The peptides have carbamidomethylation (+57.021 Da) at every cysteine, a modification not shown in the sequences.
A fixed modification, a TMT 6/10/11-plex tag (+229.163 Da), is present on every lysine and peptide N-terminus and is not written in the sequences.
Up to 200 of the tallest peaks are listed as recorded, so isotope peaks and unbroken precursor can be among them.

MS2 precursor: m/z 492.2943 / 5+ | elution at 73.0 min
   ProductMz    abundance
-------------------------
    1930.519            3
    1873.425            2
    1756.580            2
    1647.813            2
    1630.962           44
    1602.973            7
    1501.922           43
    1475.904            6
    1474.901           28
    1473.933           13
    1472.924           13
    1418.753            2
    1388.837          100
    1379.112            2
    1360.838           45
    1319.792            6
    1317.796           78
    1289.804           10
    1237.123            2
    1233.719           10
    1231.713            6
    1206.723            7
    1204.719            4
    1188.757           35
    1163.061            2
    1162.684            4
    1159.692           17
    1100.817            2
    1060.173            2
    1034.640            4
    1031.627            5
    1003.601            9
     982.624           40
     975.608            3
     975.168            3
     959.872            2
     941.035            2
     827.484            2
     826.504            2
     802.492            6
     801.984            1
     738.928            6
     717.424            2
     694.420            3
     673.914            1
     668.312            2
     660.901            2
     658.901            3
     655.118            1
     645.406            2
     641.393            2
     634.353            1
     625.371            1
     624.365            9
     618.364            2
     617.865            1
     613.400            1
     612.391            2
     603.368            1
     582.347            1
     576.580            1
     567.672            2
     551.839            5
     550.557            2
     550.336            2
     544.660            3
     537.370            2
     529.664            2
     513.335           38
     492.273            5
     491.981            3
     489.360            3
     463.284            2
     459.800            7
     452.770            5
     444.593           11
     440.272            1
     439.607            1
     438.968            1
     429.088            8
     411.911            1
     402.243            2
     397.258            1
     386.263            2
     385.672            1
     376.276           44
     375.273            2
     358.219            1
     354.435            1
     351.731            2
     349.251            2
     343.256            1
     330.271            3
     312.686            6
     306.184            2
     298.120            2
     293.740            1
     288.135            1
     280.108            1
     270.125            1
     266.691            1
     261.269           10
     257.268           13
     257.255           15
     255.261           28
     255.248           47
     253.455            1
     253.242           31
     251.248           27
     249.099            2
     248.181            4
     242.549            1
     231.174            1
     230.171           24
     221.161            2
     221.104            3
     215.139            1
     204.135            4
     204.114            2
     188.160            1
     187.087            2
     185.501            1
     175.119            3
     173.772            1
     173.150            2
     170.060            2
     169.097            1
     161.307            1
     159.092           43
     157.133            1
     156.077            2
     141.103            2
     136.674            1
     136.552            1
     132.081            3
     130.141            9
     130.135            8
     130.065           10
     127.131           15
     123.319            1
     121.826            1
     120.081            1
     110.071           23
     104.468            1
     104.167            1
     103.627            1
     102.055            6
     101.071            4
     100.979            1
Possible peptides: {"KKEDEAIEWQHK": "99%"}
Modified residues: only the fixed ones
Formula: C100[13C]16H185N23[15N]4O30
Calculated monoisotopic mass: 2456.4199 Da
Error: +6.2 ppm
Matched intensity: 52%
Backbone bonds with an ion: 9 of 11
Peak identities:
| m/z | ion |
|---|---|
| 376.276 | y1 |
| 513.335 | y2 |
| 641.393 | y3 |
| 537.370 | b3++ |
| 1188.757 | b4 |
| 1317.796 | b5 |
| 1388.837 | b6 |
| 1501.922 | b7 |
| 1630.962 | b8 |
| 624.365 | y3-NH3 |
| 312.686 | y3-NH3++ |
| 1289.804 | a5 |
| 1360.838 | a6 |
| 1473.933 | a7 |
| 1602.973 | a8 |
| 101.071 | immonium Q |
| 102.055 | immonium E |
| 110.071 | immonium H |
| 159.092 | immonium W |
| 230.171 | whole tag |
| 127.131 | reporter ion |
| 130.135 | reporter ion |
| 130.141 | reporter ion |
| 231.174 | whole tag iso1 |
| 625.371 | y3-NH3 iso1 |

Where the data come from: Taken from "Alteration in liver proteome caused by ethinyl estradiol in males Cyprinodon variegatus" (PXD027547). The sample originates from Cyprinodon variegatus. Sample details: run type: fraction series; material: liver; sex: male; TMT mix: 5 ethinyl estradiol 100 ng/L pools and 5 solvent control (DMSO) pools; time: 7 days exposure. Enzyme: trypsin. Note that the instrument was LTQ Orbitrap Elite.